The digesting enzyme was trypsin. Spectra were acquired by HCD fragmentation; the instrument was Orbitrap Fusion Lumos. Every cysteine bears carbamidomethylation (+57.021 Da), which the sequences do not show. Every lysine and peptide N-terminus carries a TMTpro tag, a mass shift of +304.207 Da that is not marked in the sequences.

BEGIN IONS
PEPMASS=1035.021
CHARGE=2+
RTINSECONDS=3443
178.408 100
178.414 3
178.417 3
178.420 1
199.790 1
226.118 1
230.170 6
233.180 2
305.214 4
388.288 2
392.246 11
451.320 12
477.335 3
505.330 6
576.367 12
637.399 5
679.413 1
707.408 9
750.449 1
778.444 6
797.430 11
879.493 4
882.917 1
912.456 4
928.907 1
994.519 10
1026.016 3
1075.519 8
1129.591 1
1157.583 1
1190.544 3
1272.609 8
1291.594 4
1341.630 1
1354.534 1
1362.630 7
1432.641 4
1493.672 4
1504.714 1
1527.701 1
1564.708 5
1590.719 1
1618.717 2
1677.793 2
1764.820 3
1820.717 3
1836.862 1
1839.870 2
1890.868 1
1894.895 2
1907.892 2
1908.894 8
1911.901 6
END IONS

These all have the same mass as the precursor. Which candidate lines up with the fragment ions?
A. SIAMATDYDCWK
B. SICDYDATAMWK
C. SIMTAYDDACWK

SIAMATDYDCWK (A).

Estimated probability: 0.99
Explained peaks: 451.320 -> y(1) | 576.367 -> b(3) | 392.246 -> b(1) | 797.430 -> y(3) | 994.519 -> b(7) | 707.408 -> b(4) | 1272.609 -> b(9) | 1075.519 -> y(5) | 1362.630 -> y(8) | 505.330 -> b(2) | 778.444 -> b(5) | 637.399 -> y(2) | 1564.708 -> y(10) | 1291.594 -> y(7) | 305.214 -> whole tag | 912.456 -> y(4) | 1432.641 -> b(10) | 879.493 -> b(6) | 1493.672 -> y(9) | 1190.544 -> y(6) | 1026.016 -> parent-H2O(2+) | 477.335 -> a(2) | 1618.717 -> b(11) | 1677.793 -> y(11) | 679.413 -> a(4) | 1590.719 -> a(11) | 1129.591 -> a(8) | 1157.583 -> b(8) | 750.449 -> a(5)